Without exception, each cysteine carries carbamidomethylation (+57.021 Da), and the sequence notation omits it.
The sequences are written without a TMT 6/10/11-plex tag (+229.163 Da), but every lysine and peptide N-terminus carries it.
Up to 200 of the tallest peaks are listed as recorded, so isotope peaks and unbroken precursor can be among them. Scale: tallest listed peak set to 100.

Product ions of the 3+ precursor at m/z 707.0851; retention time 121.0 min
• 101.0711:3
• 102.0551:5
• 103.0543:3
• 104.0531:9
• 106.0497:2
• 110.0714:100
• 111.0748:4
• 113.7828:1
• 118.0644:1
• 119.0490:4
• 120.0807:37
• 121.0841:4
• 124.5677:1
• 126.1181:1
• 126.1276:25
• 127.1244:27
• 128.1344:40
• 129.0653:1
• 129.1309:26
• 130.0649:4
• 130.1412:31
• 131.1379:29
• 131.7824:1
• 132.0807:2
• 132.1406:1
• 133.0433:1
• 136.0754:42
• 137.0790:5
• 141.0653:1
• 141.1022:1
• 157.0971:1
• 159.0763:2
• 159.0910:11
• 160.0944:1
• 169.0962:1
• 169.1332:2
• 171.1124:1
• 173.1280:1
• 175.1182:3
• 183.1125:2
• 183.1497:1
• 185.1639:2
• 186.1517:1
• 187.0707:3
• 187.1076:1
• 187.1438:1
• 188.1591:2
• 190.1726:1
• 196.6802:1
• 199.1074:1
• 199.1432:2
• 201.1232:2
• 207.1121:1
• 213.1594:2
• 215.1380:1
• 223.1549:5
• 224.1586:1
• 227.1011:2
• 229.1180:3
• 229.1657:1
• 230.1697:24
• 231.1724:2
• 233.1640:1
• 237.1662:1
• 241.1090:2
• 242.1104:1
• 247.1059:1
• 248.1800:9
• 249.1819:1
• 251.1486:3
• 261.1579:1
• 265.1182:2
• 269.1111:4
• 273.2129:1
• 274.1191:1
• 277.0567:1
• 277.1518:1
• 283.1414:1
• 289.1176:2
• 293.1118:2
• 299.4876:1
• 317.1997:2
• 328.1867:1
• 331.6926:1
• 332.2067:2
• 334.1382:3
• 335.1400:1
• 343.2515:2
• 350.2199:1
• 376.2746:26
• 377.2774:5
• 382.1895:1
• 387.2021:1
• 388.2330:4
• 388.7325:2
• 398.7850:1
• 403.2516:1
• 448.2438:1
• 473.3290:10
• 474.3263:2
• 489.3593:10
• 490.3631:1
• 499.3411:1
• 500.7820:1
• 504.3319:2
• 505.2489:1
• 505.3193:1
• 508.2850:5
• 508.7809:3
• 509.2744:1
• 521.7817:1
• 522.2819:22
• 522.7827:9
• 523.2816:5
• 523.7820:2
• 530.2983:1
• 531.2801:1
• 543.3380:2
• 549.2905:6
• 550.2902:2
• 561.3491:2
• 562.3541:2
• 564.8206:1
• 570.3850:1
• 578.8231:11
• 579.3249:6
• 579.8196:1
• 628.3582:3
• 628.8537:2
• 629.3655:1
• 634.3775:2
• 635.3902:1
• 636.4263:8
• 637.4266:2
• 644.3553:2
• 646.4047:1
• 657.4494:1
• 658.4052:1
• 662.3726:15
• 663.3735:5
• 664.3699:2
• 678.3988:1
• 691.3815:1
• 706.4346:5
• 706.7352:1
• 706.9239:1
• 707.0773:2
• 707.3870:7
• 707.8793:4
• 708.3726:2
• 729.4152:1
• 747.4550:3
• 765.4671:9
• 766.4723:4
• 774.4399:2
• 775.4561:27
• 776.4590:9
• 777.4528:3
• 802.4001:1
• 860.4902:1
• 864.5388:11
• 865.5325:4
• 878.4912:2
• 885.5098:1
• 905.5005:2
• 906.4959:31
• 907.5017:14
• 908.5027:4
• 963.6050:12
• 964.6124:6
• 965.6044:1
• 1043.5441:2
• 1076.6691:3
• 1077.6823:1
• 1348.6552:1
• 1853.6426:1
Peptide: SMTILMHIVVEFIK (99%)
Modifications: only the fixed ones; Theoretical neutral mass: 2118.2351 Da; Error: -0.8 ppm; Share of listed intensity explained: 72%; Protein: Ovarian and testicular apolipoprotein N (ApoN, Q68RU0); Neutral mass: 2118.233 Da; Residues the ladder does not order: none
Labelled peaks:
102.0551: imm E
104.0531: imm M
110.0714: imm H
111.0748: imm H+i
120.0807: imm F
121.0841: imm F+i
126.1181: reporter
126.1276: reporter
127.1244: reporter
128.1344: reporter
129.1309: reporter
130.1412: reporter
131.1379: reporter
132.1406: reporter+i
185.1639: internal-IV-CO
187.1438: internal-TI-CO
199.1432: internal-VV
201.1232: internal-VE-CO
213.1594: internal-IV
215.1380: internal-TI
223.1549: internal-HI-CO
224.1586: internal-HI-CO+i
229.1180: internal-VE
230.1697: tag ion
231.1724: tag ion+i
233.1640: internal-FI-CO
251.1486: internal-HI
261.1579: internal-FI
317.1997: b1
328.1867: internal-VVE
350.2199: internal-HIV
376.2746: y1
377.2774: y1+i
382.1895: internal-LMH
448.2438: b2
489.3593: y2
490.3631: y2+i
522.2819: b7(2+)
522.7827: b7(2+)+i
523.2816: b7(2+)+2i
523.7820: b7(2+)+3i
531.2801: b3-H2O
549.2905: b3
550.2902: b3+i
578.8231: b8(2+)
579.3249: b8(2+)+i
628.3582: b9(2+)
634.3775: a4
636.4263: y3
637.4266: y3+i
644.3553: b4-H2O
662.3726: b4
663.3735: b4+i
747.4550: y4-H2O
765.4671: y4
766.4723: y4+i
775.4561: b5
776.4590: b5+i
864.5388: y5
906.4959: b6
907.5017: b6+i
908.5027: b6+2i
963.6050: y6
964.6124: y6+i

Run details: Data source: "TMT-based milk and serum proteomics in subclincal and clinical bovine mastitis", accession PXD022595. Organism: Bos taurus. Conditions of this sample: material: serum. Proteins were subjected to digestion with trypsin. Data were collected on Q Exactive.